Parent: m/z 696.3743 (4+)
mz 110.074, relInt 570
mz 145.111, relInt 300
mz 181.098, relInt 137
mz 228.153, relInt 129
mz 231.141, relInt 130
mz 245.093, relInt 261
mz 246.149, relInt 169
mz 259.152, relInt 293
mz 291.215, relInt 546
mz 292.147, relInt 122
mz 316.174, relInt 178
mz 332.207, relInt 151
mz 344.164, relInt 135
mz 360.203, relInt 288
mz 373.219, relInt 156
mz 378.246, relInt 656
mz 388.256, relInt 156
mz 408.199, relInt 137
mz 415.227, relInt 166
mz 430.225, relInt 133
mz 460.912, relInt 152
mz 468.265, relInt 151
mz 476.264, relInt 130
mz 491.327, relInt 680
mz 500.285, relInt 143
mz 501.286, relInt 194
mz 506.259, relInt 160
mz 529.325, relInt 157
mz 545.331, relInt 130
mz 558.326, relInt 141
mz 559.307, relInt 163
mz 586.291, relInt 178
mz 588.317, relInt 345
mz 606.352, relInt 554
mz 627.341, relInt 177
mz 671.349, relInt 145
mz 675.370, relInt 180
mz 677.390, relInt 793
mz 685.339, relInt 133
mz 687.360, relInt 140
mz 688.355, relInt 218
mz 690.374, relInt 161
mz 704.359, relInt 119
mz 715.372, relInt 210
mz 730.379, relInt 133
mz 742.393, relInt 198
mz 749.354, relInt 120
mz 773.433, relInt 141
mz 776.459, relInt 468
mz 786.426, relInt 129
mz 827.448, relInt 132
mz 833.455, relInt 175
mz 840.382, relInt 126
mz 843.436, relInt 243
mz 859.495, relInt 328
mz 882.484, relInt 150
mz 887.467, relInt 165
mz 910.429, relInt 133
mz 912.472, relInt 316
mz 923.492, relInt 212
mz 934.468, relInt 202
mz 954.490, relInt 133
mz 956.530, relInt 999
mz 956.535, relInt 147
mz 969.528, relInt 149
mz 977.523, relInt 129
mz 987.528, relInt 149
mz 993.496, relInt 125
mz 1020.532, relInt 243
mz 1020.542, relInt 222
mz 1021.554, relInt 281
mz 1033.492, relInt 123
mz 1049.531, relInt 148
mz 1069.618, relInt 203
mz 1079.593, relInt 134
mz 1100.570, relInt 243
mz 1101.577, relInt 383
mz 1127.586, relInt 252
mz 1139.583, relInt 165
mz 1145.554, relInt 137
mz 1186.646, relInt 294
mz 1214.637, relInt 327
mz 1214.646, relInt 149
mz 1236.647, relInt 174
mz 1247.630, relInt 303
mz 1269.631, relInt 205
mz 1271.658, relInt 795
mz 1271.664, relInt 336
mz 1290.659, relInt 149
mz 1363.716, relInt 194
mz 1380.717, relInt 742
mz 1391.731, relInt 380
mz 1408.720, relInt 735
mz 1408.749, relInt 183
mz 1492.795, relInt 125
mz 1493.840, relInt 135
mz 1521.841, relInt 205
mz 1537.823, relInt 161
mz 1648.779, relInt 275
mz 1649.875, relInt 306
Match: (+144.10)-NTPEEK(+144.10)GGIGHIQLPM(+15.99)VADLSK(+144.10), high, 99%
Modifications: an iTRAQ 4-plex tag on the N-terminus, an iTRAQ 4-plex tag on K6, oxidation on M16 and an iTRAQ 4-plex tag on K22
Chemical formula: C113[13C]9H204N31[15N]3O37S
Precursor error: -13.6 ppm
Share of listed intensity explained: 39%
Species: Acidithiobacillus ferrooxidans
Labelled peaks:
677.390  y5
491.327  y3
378.246  y2
110.074  H immonium
606.352  y4
291.215  y1
776.459  y6
1101.577  b8
1391.731  b11-NH3
588.317  b14^3
1271.664  b10
859.495  y7-CH4SO
1649.875  b13
259.152  b1
360.203  b2
1021.554  y8 isotope
1020.542  y8
923.492  y7
1521.841  b12
1408.749  b11
586.291  b4
627.341  b10-H2O^2
332.207  a2
987.528  b6
969.528  b6-H2O
1214.646  b9
558.326  y9-H2O^2
344.164  internal PM(+15.99)V
1493.840  y12-H2O

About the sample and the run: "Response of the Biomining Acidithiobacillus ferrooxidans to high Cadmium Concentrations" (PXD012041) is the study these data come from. Sample origin: Acidithiobacillus ferrooxidans ATCC 53993. Sample conditions: strain: ATCC 53993; material: cells; itraq mix: control (114), adapted to 100 mM CdSO4 (115), 60 min shock in 75 mM CdSO4 (116). The proteins underwent trypsin digestion. Measured on TripleTOF 5600.